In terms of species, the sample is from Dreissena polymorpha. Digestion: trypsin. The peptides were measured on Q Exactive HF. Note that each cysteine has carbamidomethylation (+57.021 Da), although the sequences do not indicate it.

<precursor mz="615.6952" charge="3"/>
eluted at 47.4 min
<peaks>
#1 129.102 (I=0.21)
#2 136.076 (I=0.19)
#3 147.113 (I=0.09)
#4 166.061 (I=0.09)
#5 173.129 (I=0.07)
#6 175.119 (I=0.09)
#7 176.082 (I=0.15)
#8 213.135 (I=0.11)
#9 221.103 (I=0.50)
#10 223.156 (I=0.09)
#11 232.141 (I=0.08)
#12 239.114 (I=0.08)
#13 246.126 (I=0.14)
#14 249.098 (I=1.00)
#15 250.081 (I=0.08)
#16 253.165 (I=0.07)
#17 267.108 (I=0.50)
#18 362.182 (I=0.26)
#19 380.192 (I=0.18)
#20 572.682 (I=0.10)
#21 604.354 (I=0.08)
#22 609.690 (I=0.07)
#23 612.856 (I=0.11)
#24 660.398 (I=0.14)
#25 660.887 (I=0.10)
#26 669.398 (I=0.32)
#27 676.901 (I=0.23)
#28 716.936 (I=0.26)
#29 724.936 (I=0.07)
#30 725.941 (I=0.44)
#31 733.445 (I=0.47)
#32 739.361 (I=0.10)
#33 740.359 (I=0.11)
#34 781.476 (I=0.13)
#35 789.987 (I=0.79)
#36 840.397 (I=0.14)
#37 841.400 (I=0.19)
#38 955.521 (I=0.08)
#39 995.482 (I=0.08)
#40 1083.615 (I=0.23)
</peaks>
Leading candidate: EHLILRPELINRVDK
Confidence: 0.90
Modified residues: none
Molecular formula: C82H141N25O23
Calculated mass: 1844.0632 Da
Mass error: +0.3 ppm
Cleavages seen: 6 of 14
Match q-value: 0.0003
Identified fragments:
<peaks>
#1 129.102 (I=0.21) y1-H2O
#2 136.076 (I=0.19) ?
#3 147.113 (I=0.09) y1
#4 166.061 (I=0.09) ?
#5 173.129 (I=0.07) ?
#6 175.119 (I=0.09) ?
#7 176.082 (I=0.15) ?
#8 213.135 (I=0.11) ?
#9 221.103 (I=0.50) ?
#10 223.156 (I=0.09) ?
#11 232.141 (I=0.08) ?
#12 239.114 (I=0.08) a2
#13 246.126 (I=0.14) ?
#14 249.098 (I=1.00) b2-H2O
#15 250.081 (I=0.08) ?
#16 253.165 (I=0.07) ?
#17 267.108 (I=0.50) b2
#18 362.182 (I=0.26) b3-H2O
#19 380.192 (I=0.18) b3
#20 572.682 (I=0.10) y14+++
#21 604.354 (I=0.08) ?
#22 609.690 (I=0.07) precursor-H2O+++
#23 612.856 (I=0.11) ?
#24 660.398 (I=0.14) ?
#25 660.887 (I=0.10) ?
#26 669.398 (I=0.32) ?
#27 676.901 (I=0.23) y11++
#28 716.936 (I=0.26) ?
#29 724.936 (I=0.07) y12-NH3++
#30 725.941 (I=0.44) ?
#31 733.445 (I=0.47) y12++
#32 739.361 (I=0.10) ?
#33 740.359 (I=0.11) ?
#34 781.476 (I=0.13) y13-NH3++
#35 789.987 (I=0.79) y13++
#36 840.397 (I=0.14) ?
#37 841.400 (I=0.19) ?
#38 955.521 (I=0.08) ?
#39 995.482 (I=0.08) ?
#40 1083.615 (I=0.23) y9
</peaks>